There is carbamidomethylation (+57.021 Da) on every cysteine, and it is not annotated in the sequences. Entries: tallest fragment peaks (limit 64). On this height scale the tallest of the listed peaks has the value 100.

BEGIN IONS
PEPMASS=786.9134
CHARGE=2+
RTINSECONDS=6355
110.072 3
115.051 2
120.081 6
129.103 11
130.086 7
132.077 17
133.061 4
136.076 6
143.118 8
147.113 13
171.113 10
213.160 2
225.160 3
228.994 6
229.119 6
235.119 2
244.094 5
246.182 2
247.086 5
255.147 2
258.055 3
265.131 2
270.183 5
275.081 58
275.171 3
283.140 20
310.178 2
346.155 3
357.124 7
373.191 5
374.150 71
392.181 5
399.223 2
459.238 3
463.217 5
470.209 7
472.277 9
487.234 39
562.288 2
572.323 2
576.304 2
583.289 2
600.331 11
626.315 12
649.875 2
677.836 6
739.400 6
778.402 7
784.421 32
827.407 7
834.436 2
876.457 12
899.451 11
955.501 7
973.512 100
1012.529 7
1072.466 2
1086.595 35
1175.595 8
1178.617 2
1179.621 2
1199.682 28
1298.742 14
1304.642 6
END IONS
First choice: NCVILPHIGSATYK (0.99)
Chemical formula: C70H113N19O20S; Precursor mass error: -0.5 ppm; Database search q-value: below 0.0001; Protein: Glyoxylate reductase/hydroxypyruvate reductase (Grhpr, Q91Z53); Protein positions: 287-300
Identified fragments: [(147.113, "y1"), (310.178, "y2"), (626.315, "y6"), (739.400, "y7"), (876.457, "y8"), (973.512, "y9"), (1086.595, "y10"), (1199.682, "y11"), (1298.742, "y12"), (649.875, "y12²⁺"), (275.081, "b2"), (374.150, "b3"), (487.234, "b4"), (834.436, "b7"), (129.103, "y1-H2O"), (130.086, "y1-NH3"), (955.501, "y9-H2O"), (258.055, "b2-NH3"), (357.124, "b3-NH3"), (470.209, "b4-NH3"), (583.289, "b5-NH3"), (247.086, "a2"), (346.155, "a3"), (459.238, "a4"), (778.402, "precursor-NH3²⁺"), (143.118, "IG-CO internal"), (171.113, "IG internal"), (213.160, "VI internal"), (235.119, "PH internal"), (373.191, "CVI internal"), (110.072, "imm. H"), (136.076, "imm. Y")]

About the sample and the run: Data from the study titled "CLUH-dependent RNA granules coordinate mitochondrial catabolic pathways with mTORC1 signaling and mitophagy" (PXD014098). The sample was taken from Mus musculus. Conditions of this sample: material: primary hepatocytes; genotype: liver-specific Cluh knockout. Protein digestion was performed with trypsin. The spectra come from Q Exactive, and fragmentation was by HCD.